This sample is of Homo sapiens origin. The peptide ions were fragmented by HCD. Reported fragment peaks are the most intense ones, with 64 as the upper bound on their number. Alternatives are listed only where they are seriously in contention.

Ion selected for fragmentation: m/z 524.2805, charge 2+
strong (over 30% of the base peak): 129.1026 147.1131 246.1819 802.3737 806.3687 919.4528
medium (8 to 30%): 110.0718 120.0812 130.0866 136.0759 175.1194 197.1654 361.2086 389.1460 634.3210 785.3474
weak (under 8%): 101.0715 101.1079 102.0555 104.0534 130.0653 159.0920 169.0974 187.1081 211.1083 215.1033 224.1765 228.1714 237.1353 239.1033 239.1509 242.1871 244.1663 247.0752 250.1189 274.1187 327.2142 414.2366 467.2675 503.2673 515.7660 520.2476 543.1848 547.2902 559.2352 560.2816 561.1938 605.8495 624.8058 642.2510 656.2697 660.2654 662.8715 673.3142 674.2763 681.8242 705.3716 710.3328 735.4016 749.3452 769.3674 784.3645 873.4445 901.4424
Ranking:
- KLGDSWDVK (0.99)
Modifications: none; Theoretical neutral mass: 1046.5397 Da; Explained intensity: 70%; Bond coverage: 8 of 8
Interpreted peaks: 147.1131 -> y1, 246.1819 -> y2, 361.2086 -> y3, 547.2902 -> y4, 634.3210 -> y5, 749.3452 -> y6, 806.3687 -> y7, 919.4528 -> y8, 242.1871 -> b2, 414.2366 -> b4, 802.3737 -> b7, 901.4424 -> b8, 129.1026 -> y1-H2O, 130.0866 -> y1-NH3, 228.1714 -> y2-H2O, 224.1765 -> b2-H2O, 784.3645 -> b7-H2O, 785.3474 -> b7-NH3, 101.1079 -> a1, 873.4445 -> a8, 515.7660 -> parent-NH3++, 187.1081 -> internal-DV-CO, 215.1033 -> internal-DV, 274.1187 -> internal-SW, 389.1460 -> internal-DSW, 159.0920 -> W immonium